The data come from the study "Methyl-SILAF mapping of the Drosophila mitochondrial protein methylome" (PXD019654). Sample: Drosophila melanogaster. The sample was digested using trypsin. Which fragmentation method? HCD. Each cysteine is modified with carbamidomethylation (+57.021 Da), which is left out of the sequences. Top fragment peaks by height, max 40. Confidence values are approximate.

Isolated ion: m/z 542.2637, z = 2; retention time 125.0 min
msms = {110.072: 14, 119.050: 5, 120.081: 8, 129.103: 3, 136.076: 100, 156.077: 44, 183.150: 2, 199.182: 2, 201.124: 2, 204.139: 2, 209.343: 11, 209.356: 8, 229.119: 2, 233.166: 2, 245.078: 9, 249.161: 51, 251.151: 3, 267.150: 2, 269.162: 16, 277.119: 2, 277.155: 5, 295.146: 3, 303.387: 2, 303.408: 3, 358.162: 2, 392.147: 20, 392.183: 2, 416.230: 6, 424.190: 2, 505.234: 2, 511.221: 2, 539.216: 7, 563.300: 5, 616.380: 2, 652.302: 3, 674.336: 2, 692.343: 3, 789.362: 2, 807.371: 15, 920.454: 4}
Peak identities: 156.077 -> y1, 269.162 -> y2, 416.230 -> y3, 563.300 -> y4, 692.343 -> y5, 807.371 -> y6, 920.454 -> y7, 277.155 -> b2, 392.183 -> b3, 251.151 -> y2-H2O, 674.336 -> y5-H2O, 789.362 -> y6-H2O, 249.161 -> a2, 201.124 -> int LD-CO, 229.119 -> int LD, 245.078 -> int DE, 267.150 -> int FF-CO, 277.119 -> int EF, 295.146 -> int FF, 358.162 -> int LDE, 392.147 -> int DEF, 424.190 -> int EFF, 505.234 -> int LDEF, 539.216 -> int DEFF, 110.072 -> H immonium, 120.081 -> F immonium, 136.076 -> Y immonium
Proposed peptides:
* YLDEFFLH | 99%
PTMs: none
Formula: C54H70N10O14
Precursor mass error: +5.1 ppm
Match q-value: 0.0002
Source protein: Probable cytochrome P450 12a5, mitochondrial (Cyp12a5, Q9VE01)
Protein positions: 243-250
Precursor neutral mass: 1082.513 Da
Specificity: one end was not made by the enzyme
Residues the ladder does not order: none